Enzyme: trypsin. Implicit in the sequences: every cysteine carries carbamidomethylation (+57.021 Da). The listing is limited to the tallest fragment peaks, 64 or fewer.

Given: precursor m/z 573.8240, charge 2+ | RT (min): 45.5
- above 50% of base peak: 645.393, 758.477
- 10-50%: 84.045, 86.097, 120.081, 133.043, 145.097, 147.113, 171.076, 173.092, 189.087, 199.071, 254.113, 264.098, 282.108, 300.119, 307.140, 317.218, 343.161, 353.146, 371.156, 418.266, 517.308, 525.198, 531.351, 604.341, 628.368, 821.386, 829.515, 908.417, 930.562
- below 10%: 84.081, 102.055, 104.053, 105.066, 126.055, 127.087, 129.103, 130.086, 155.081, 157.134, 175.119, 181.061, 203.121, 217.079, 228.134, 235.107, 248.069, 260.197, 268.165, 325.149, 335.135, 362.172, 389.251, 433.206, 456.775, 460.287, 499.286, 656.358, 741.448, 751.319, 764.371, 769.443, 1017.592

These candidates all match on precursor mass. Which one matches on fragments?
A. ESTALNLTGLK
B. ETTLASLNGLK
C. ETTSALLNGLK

Answer: A
Ion matches (b and y): 11 for A, 4 for B and 4 for C.

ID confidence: 99%
Labelled peaks:
* 147.113 = y1
* 260.197 = y2
* 317.218 = y3
* 418.266 = y4
* 531.351 = y5
* 645.393 = y6
* 758.477 = y7
* 829.515 = y8
* 930.562 = y9
* 1017.592 = y10
* 217.079 = b2
* 129.103 = y1-H2O
* 130.086 = y1-NH3
* 628.368 = y6-NH3
* 741.448 = y7-NH3
* 456.775 = y9-H2O 2+
* 199.071 = b2-H2O
* 300.119 = b3-H2O
* 371.156 = b4-H2O
* 102.055 = a1
* 189.087 = a2
* 145.097 = internal TA-CO
* 155.081 = internal TA-H2O
* 173.092 = internal TA
* 228.134 = internal LN
* 84.045 = E-H2O immonium
* 84.081 = K-NH3 immonium
* 86.097 = L/I immonium